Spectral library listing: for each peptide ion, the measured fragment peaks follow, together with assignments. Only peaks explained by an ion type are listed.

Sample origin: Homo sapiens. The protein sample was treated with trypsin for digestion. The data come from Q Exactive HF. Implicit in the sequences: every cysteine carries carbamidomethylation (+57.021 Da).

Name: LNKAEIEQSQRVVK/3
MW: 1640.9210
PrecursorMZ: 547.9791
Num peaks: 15
129.103 100 y(1)-H2O
130.087 31 y(1)-NH3
147.113 48 y(1)
173.130 11 y(3)(2+)
314.174 22 int. AEI
356.231 15 b(3)
427.265 16 b(4)
542.302 11 precursor-NH3(3+)
556.311 44 b(5)
669.398 29 b(6)
781.402 12 b(7)-NH3
798.432 28 b(7)
826.488 12 y(7)-H2O
844.492 40 y(7)
973.533 23 y(8)
How sure: 90%

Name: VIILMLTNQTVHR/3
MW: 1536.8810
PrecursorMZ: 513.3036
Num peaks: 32
110.072 31 immonium H
173.129 8 int. TV-CO
175.120 40 y(1)
183.114 5 int. TV-H2O
185.166 100 a(2)
187.145 15 int. LT-CO
199.181 48 int. II-CO
201.124 15 int. TV
213.161 51 b(2)
215.140 9 int. LT
217.138 38 int. LM-CO
227.176 49 int. II
245.133 24 int. LM
312.179 16 y(2)
326.245 7 b(3)
358.216 10 int. ILM
411.251 8 y(3)
428.230 10 y(7)(2+)
484.770 10 y(8)(2+)
541.286 5 y(9)-H2O(2+)
550.296 22 y(9)(2+)
606.837 6 y(10)(2+)
640.355 14 y(5)
737.372 5 y(6)-NH3
754.399 29 y(6)
838.414 6 y(7)-NH3
855.446 64 y(7)
951.509 6 y(8)-NH3
968.530 38 y(8)
1082.553 5 y(9)-NH3
1099.574 32 y(9)
1212.656 7 y(10)
How sure: 99%

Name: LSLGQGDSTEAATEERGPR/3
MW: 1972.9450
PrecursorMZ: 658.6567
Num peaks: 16
173.129 30 a(2)
175.120 25 y(1)
201.124 25 b(2)
226.120 9 int. AAT-H2O
244.131 11 int. AAT
493.758 12 y(9)(2+)
608.803 8 y(11)(2+)
652.319 45 y(12)(2+)
709.832 9 y(13)(2+)
738.342 63 y(14)(2+)
793.859 11 y(15)-NH3(2+)
802.370 20 y(15)(2+)
822.371 15 y(16)-NH3(2+)
830.884 100 y(16)(2+)
887.426 31 y(17)(2+)
930.943 28 y(18)(2+)
How sure: 99%